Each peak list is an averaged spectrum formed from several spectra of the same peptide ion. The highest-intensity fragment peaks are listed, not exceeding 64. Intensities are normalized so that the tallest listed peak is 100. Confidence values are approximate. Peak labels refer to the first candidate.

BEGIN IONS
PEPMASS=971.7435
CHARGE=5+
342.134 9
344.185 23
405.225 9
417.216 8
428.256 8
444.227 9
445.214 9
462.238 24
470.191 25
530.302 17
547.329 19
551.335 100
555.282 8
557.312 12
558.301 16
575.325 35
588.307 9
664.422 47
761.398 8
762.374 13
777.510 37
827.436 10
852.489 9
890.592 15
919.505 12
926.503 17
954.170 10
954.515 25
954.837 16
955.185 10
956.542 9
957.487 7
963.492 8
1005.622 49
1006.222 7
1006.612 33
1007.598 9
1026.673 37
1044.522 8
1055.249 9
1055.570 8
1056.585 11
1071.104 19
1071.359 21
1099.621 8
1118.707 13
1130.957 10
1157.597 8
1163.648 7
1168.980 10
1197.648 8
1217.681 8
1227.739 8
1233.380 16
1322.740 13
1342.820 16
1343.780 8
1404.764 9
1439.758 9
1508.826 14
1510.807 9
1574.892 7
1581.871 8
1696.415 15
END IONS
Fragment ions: y5+ at 551.335 | y9+ at 1005.622 | y6+ at 664.422 | y7+ at 777.510 | b5+ at 575.325 | y9+ isotope at 1006.612 | int PDEQ at 470.191 | b4+ at 462.238 | a5+ at 547.329 | y34+++ at 1233.380 | b5-NH3+ at 558.301 | y8+ at 890.592 | y10+ at 1118.707 | b5-H2O+ at 557.312 | int PGLH at 405.225 | int PDE at 342.134 | b4-NH3+ at 445.214 | b4-H2O+ at 444.227 | int SLNL at 428.256 | b10+ at 1157.597
Putative IDs:
1. FSLNLPDEQIPLVIDKLHIALDGIMKPVTSGFSFIDLIIPGLHK (0.60)

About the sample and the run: Sample species: Escherichia coli. Fragmentation by HCD.